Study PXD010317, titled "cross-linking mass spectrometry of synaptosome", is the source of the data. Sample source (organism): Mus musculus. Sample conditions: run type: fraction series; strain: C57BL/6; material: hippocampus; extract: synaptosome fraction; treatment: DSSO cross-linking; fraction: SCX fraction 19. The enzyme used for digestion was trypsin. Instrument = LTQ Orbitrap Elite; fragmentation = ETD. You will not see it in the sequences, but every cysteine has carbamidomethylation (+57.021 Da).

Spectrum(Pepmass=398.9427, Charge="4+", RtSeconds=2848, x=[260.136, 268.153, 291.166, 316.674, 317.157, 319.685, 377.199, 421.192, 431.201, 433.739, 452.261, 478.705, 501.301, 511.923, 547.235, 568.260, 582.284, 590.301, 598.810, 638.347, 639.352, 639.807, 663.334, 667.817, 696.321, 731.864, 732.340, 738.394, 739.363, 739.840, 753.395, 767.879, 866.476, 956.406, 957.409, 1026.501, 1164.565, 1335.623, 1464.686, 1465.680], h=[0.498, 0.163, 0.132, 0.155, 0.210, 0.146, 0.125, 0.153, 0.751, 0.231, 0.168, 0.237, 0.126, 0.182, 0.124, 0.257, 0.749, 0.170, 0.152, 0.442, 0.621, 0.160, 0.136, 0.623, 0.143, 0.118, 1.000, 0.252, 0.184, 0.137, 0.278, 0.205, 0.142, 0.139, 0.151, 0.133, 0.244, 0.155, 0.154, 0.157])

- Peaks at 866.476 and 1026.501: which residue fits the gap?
  Observed difference: 160.025. Matching residue: cysteine (C) with carbamidomethylation. Residue mass: 160.031.

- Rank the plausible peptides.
  #1 VSSIPHDLCHNGEK | 0.99

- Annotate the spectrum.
  c13²⁺ at 732.340; z4 at 431.201; c10²⁺ at 582.284; c12²⁺ at 667.817; z2 at 260.136; c7 at 753.395; z5 at 568.260; z8²⁺ at 478.705; c8²⁺ at 433.739; z3 at 317.157; z7²⁺ at 421.192; z8+H at 957.409; c6²⁺ at 319.685; c8 at 866.476; z8 at 956.406; c9 at 1026.501; c3 at 291.166; c5 at 501.301; c7²⁺ at 377.199; z9²⁺ at 547.235

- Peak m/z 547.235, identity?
  That's z9²⁺ at m/z 547.235, in other words the last 9 residues (HDLCHNGEK), charge 2+.

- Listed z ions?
  z2, z3, z4, z5, z7, z8 and z9.